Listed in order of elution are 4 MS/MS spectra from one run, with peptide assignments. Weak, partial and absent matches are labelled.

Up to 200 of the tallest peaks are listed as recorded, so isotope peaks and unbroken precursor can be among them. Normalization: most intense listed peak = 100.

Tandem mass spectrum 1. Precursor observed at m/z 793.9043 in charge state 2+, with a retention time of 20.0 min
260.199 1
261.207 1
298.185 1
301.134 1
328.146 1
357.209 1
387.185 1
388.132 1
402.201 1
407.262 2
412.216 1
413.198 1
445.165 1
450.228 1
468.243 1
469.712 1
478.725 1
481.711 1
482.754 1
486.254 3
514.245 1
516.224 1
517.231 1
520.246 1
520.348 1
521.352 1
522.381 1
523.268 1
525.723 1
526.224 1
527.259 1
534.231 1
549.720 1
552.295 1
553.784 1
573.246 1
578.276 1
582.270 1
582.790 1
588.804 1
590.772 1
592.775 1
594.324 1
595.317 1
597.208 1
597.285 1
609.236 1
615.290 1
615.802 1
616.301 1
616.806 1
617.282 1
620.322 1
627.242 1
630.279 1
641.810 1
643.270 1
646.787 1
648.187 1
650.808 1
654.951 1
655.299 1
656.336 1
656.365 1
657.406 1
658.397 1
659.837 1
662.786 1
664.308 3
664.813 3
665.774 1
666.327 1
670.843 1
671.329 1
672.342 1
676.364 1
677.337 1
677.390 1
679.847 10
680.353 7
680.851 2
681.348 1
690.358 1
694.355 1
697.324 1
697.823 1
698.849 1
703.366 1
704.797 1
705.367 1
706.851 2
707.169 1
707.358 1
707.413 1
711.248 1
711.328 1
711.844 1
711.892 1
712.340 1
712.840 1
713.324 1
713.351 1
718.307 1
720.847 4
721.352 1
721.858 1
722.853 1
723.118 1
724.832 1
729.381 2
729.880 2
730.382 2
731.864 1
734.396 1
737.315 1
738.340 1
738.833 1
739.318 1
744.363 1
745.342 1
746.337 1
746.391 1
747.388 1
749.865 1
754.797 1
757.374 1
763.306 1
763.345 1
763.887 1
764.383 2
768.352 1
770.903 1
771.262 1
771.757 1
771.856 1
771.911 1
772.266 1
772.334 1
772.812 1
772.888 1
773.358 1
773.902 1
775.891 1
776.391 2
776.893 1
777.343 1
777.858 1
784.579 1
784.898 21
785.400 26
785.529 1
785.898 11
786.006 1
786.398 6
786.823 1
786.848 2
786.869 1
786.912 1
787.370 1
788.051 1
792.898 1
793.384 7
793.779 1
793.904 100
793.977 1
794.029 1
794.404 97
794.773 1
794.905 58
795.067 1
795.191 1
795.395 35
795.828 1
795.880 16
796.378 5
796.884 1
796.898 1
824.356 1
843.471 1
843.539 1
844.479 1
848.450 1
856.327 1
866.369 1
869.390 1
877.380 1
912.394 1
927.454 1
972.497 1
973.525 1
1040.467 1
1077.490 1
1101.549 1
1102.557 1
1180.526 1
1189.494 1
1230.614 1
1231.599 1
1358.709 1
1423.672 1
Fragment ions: y2 +IK = 260.20 | y3 +F = 407.26 | y4 +I = 520.35 | y5 +H = 657.41 | y7 +GE = 843.47 | y8 +E = 972.50 | y9 +E = 1101.55 | y10 +E = 1230.61 | y10^2 = 615.80 | y11 +K = 1358.71 | y11^2 = 679.85 | y12^2 +V = 729.38 | b3 +EVK = 357.21 | b4 +E = 486.25 | b5 +E = 615.29 | b9^2 = 534.23 | b10 +I = 1180.53 | b10^2 = 590.77 | b11^2 +F = 664.31 | b12^2 +I = 720.85 | y11-H2O^2 = 670.84 | y11-NH3^2 = 671.33 | b4-H2O = 468.24 | b5-H2O = 597.29 | b8-H2O = 912.39 | b9-NH3^2 = 525.72 | b10-NH3^2 = 582.27 | b11-H2O^2 = 655.30 | b12-NH3 = 1423.67 | b12-H2O^2 = 711.84 | parent-H2O^2 = 784.90 | parent-NH3^2 = 785.40 | parent^2 = 793.90 | KEE internal = 387.19 | EEE internal = 388.13 | KEEE internal = 516.22 | EHIF internal = 527.26 | KEEE internal+i = 517.23 | y4+i = 521.35 | b9-NH3^2+i = 526.22 | y10^2+i = 616.30 | b11^2+i = 664.81 | y11^2+i = 680.35 | y11^2+2i = 680.85 | y11^2+3i = 681.35 | b12-H2O^2+i = 712.34 | b12^2+i = 721.35 | b12^2+2i = 721.86 | y12^2+i = 729.88 | y12^2+2i = 730.38 | parent-NH3^2+i = 785.90 | parent-NH3^2+2i = 786.40 | parent^2+i = 794.40 | parent^2+2i = 794.91 | y7+i = 844.48 | y9+i = 1102.56
Putative IDs:
1) EVKEEEGEHIFIK	probable
2) DIKEEEGEHIFIK	unlikely
The evidence is split between these peptides.
Monoisotopic mass: 1585.7988 Da
Matched intensity: 73%

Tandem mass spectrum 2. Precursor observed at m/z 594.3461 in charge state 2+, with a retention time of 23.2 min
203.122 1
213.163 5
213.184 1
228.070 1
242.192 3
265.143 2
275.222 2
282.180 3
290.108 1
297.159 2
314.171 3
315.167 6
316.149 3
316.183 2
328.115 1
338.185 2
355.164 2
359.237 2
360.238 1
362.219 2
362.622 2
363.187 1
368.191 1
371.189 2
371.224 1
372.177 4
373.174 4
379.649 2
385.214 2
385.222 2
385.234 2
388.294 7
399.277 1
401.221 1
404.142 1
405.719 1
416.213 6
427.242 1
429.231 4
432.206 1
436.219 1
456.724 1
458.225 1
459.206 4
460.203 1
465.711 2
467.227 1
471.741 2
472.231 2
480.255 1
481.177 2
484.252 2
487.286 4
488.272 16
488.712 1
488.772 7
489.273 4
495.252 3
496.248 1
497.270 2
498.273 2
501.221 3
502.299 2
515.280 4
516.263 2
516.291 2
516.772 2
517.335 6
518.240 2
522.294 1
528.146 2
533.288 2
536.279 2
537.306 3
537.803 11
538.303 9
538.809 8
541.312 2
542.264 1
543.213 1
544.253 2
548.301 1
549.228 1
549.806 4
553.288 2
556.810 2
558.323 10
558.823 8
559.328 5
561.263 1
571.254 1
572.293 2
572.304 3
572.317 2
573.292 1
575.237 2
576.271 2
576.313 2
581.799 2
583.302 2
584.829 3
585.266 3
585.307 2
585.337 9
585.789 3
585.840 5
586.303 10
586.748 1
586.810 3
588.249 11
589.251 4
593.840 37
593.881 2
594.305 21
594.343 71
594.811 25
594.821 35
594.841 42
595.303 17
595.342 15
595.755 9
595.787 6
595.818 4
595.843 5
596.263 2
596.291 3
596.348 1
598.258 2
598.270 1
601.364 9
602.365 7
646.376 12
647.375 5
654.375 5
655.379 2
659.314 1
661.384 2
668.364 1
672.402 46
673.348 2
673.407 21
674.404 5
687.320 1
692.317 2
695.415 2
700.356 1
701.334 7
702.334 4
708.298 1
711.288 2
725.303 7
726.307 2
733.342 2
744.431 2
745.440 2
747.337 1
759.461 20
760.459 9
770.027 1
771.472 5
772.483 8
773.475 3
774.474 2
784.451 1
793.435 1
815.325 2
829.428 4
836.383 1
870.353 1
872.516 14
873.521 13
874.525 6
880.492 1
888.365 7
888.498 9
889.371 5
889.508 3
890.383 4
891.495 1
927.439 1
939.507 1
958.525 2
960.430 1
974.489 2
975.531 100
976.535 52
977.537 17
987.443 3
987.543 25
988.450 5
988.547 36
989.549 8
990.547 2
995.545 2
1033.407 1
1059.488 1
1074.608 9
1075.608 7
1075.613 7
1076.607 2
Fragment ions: y3 +ALR = 359.24 | y5 +LE = 601.36 | y6 +A = 672.40 | y7 +V = 771.47 | y8 +T = 872.52 | y9 +D = 987.54 | y10^2 +K = 558.32 | b3 +AKD = 315.17 | b4 +T = 416.21 | b5 +V = 515.28 | y10-NH3^2 = 549.81 | b5-H2O = 497.27 | b8-H2O^2 = 405.72 | b10-NH3 = 995.55 | b10-NH3^2 = 498.27 | a5 = 487.29 | parent^2 = 593.84 | ALE internal = 314.17 | DTV internal = 316.15 | y10^2+i = 558.82 | y10^2+2i = 559.33 | parent^2+i = 594.34 | parent^2+2i = 594.84 | parent^2+3i = 595.34 | y5+i = 602.37 | y6+i = 673.41 | y6+2i = 674.40 | y8+i = 873.52 | y8+2i = 874.53 | y9+i = 988.55 | y9+2i = 989.55 | y9+3i = 990.55
Putative IDs:
1) AKDTVALEALR isolated at M+1	possible
2) IVSEITELKR	unlikely
The evidence is split between these peptides.

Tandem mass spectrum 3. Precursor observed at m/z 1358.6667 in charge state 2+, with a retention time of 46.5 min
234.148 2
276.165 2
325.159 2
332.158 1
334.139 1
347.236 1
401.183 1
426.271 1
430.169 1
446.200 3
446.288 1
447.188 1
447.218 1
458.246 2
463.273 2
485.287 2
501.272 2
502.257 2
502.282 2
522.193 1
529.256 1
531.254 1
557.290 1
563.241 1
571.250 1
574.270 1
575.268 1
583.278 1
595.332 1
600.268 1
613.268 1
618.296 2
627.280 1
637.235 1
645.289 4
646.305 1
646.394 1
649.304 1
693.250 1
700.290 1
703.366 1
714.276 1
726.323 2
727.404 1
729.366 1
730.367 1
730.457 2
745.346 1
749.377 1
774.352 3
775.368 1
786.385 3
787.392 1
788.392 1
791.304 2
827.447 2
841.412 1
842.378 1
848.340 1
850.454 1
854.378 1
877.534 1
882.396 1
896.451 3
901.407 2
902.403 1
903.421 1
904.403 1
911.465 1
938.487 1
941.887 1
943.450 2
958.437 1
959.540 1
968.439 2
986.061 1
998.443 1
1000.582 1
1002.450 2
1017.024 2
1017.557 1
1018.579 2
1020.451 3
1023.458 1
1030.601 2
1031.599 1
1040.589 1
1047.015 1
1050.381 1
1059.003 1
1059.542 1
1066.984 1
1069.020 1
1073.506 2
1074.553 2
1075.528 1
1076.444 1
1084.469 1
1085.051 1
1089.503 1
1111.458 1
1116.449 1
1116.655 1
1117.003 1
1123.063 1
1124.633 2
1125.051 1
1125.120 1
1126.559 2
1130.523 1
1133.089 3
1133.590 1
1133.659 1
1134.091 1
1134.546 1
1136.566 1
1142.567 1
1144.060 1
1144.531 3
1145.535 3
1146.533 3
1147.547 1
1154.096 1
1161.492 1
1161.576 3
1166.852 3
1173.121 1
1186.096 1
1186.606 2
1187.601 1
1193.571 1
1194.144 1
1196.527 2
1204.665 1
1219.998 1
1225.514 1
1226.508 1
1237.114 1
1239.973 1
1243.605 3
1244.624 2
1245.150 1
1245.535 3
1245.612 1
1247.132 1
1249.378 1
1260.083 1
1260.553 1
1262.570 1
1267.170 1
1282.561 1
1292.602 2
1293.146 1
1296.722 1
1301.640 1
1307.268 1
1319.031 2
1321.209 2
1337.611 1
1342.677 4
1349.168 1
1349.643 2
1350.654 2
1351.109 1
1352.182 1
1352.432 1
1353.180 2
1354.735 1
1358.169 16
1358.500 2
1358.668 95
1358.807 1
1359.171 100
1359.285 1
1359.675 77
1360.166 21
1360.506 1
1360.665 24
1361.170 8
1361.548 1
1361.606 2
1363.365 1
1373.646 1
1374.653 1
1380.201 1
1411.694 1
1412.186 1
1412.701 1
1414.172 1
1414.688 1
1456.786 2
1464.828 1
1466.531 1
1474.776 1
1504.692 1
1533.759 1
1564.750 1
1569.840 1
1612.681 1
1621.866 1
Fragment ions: none made
Putative IDs: not identified
Part of the spectrum fits: NMVTGAAQMDGAILVVAATDGPMPQTR (2+), giving y2 = 276.17 | y6 = 729.37 | b9 = 904.40 | y10 = 1073.51 | b11 = 1076.44 | y12 = 1243.61 | y13 = 1342.68

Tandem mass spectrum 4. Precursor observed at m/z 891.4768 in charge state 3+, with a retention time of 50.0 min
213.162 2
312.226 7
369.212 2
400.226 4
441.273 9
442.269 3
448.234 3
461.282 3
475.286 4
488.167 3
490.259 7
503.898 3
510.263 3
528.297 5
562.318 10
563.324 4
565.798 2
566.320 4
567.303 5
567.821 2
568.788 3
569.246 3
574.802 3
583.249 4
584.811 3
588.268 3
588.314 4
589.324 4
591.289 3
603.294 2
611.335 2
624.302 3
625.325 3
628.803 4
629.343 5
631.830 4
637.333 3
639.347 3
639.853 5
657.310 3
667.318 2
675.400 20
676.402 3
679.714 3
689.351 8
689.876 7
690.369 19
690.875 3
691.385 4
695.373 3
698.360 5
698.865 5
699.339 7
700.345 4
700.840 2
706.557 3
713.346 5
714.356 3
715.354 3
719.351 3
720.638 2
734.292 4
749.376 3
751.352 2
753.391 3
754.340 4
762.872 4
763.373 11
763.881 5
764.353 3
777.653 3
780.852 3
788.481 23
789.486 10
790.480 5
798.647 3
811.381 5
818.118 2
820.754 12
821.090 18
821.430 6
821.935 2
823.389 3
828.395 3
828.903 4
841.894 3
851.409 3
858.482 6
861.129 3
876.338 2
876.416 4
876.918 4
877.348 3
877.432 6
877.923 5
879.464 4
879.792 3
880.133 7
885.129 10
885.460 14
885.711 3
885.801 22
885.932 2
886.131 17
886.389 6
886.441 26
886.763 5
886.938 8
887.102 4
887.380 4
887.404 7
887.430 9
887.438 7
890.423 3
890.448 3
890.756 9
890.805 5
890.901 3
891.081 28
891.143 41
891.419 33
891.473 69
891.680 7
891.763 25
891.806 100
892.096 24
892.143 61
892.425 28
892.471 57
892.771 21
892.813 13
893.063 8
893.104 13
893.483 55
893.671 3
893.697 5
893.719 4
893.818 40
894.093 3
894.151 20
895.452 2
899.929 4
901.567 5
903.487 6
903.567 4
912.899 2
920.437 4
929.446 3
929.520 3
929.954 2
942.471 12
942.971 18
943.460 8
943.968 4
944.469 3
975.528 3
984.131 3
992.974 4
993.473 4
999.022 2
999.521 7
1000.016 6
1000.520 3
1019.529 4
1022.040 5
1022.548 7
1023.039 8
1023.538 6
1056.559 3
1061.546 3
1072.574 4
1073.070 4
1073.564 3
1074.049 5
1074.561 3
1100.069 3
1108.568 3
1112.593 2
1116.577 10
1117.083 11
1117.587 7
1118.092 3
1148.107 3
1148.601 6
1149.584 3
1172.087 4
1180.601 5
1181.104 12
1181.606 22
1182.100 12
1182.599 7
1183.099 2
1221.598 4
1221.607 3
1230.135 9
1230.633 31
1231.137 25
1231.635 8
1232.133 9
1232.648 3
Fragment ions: none made
Putative IDs: no confident match
Part of the spectrum fits: VIVESTGEAHISATFNNIIISLTNK (3+), giving b2 = 213.16 | b3 = 312.23 | b4 = 441.27 | y4 = 475.29 | y5 = 562.32 | y6 = 675.40 | y8 = 901.57

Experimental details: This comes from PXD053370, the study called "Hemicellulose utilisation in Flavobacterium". The sample material stems from Flavobacterium sp. F52. Digested with trypsin. Instrument: Orbitrap Fusion.